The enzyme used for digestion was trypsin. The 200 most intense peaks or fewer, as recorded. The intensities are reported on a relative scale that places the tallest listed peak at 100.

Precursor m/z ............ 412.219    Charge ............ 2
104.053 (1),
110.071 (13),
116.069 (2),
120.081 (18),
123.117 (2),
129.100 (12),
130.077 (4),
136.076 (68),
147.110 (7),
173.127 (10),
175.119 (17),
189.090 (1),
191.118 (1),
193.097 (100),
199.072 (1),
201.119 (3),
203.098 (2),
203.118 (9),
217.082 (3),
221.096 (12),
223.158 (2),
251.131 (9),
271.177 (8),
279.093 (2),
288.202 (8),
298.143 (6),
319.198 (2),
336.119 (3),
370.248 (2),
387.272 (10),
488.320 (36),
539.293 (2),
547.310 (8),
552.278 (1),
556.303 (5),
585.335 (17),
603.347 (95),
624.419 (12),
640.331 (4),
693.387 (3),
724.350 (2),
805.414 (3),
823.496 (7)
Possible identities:
  GYDTVIR - 0.99
Modifications: none
Elemental formula: C36H58N10O12
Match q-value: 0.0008
Order not fixed by the main ion series: G1-Y2
Annotation: 175.119 [y1], 288.202 [y2], 387.272 [y3], 488.320 [y4], 603.347 [y5], 336.119 [b3], 271.177 [y2-NH3], 370.248 [y3-NH3], 585.335 [y5-H2O], 193.097 [a2], 199.072 [internal DT-H2O], 217.082 [internal DT], 136.076 [Imm-Y]